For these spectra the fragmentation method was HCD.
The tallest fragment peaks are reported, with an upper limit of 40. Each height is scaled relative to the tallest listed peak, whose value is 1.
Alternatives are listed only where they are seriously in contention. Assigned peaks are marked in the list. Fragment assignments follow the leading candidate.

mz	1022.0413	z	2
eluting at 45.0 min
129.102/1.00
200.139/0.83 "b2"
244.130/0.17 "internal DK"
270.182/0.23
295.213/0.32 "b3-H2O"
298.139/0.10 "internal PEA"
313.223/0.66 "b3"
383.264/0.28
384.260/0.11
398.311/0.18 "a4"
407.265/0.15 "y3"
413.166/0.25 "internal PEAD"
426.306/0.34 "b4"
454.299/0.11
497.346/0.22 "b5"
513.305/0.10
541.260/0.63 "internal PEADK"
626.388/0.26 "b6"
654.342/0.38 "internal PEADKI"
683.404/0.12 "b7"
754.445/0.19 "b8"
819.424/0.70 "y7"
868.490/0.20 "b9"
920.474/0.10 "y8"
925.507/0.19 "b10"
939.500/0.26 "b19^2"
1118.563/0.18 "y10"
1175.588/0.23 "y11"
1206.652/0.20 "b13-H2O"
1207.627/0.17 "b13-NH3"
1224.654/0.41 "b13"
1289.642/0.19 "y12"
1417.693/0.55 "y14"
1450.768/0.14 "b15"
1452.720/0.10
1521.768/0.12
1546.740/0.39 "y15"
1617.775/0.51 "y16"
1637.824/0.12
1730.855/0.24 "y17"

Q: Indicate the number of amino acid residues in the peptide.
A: Residue count: 20.

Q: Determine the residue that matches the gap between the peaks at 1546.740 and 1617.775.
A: The distance between the peaks is 71.035, which fits the residue mass of alanine (A), 71.037.

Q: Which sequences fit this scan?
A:
1. AKIIAEGANGPTTPEADKIF (prob. 99%)

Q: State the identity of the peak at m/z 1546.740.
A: m/z 1546.740 corresponds to y15, i.e. the last 15 residues (EGANGPTTPEADKIF), charge 1+.

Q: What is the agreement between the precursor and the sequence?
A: A theoretical m/z of 1022.0415 puts the error at -0.2 ppm.